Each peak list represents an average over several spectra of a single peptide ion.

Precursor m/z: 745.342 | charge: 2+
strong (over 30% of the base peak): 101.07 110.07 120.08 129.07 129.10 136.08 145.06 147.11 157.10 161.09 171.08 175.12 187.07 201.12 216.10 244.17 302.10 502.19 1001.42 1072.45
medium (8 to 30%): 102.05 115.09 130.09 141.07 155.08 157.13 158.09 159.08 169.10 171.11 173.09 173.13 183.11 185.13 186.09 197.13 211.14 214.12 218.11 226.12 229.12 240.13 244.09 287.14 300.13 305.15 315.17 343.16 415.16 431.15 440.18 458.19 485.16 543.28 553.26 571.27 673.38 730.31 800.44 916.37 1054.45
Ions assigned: y2 +AA at 161.09; y3 +G at 218.11; y4 +S at 305.15; b2 +GV at 157.10; b3 +G at 214.12; b4 +E at 343.16; b5 +D at 458.19; b6 +I at 571.27; b11 at 1001.42; b12 +A at 1072.45; y4-H2O at 287.14; b5-H2O at 440.18; b6-H2O at 553.26; b12-H2O at 1054.45; a2 at 129.10; a4 at 315.17; a6 at 543.28; int. SGA at 216.10; int. GGNA at 300.13; int. GED at 302.10; imm(E) at 102.05
Top hit: GVGEDISDGGNAISGAA [very high]
Modified residues: none; Elemental formula: C59H96N18O27; Calculated mass: 1488.6692 Da; Backbone bonds with an ion: 10 of 16; Order not shown by the fragments: G1-V2, S7-N11

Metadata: Biological source: Escherichia coli. Acquired with HCD fragmentation.